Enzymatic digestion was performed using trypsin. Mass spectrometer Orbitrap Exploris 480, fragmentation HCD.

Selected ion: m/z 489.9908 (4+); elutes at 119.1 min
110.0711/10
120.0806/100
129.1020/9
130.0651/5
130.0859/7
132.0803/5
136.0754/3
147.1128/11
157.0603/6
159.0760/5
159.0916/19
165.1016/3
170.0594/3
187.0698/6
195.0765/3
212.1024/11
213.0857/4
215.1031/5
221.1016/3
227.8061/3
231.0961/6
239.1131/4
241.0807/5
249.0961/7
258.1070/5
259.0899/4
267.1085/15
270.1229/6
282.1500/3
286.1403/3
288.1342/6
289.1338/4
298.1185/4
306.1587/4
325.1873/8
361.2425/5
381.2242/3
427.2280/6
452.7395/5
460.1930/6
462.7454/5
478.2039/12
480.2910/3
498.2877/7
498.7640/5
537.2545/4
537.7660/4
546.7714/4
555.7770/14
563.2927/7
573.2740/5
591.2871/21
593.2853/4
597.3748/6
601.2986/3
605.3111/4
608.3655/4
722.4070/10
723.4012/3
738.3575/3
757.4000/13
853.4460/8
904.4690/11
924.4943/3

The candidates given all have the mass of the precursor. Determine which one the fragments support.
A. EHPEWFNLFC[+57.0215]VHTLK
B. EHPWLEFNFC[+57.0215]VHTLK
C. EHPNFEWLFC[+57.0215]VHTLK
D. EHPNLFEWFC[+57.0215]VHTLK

Select D (EHPNLFEWFC[+57.0215]VHTLK).

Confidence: secure
Annotation:
110.07 → imm H
120.08 → imm F
129.10 → y1-H2O
130.09 → y1-NH3
147.11 → y1
159.09 → imm W
212.10 → internal PN
239.11 → a2
249.10 → b2-H2O
267.11 → b2
325.19 → internal PNL
361.24 → y3
452.74 → y7 2+
460.19 → b4-H2O
478.20 → b4
480.29 → y4-H2O
563.29 → a5
573.27 → b5-H2O
591.29 → b5
597.37 → y5
601.30 → y9-H2O 2+
738.36 → b6
757.40 → y6
904.47 → y7